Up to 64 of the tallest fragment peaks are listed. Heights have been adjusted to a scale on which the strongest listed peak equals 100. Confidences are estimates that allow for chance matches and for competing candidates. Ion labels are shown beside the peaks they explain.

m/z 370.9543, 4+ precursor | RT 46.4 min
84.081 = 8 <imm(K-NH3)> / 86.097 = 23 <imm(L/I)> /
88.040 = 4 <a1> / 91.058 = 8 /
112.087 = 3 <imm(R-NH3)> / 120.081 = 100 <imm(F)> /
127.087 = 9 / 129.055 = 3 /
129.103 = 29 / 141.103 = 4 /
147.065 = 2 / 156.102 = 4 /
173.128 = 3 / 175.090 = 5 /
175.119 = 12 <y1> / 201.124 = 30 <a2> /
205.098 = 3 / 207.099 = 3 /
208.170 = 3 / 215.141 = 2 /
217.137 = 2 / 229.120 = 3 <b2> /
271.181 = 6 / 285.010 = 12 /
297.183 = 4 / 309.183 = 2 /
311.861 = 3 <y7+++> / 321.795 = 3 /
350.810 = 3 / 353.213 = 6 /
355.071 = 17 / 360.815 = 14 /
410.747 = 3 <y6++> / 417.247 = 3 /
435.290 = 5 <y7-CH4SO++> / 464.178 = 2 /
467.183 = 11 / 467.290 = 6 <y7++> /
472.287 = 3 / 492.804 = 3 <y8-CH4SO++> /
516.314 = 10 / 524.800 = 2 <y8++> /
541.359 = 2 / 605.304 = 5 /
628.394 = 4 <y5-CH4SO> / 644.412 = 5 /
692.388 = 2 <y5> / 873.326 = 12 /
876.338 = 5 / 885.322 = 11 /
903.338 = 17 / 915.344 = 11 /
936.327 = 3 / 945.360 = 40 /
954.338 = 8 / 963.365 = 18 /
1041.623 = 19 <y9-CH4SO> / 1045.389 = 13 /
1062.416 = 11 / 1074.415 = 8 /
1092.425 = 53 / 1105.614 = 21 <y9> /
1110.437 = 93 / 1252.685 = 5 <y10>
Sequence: DIFGDLKKM[+15.9949]NKR
Confidence: 99%
Modifications: oxidation on M9
Calculated monoisotopic mass: 1479.7868 Da
From protein: Signal peptidase complex catalytic subunit SEC11C (SEC11C, Q9BY50)
Location: 17-28
Order not fixed by the main ion series: D1-I2, K8-K11

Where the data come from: The sample was prepared from Homo sapiens. The sample: extract: MHC class I immunoprecipitated peptides. Protease: none. MS used: orbitrap.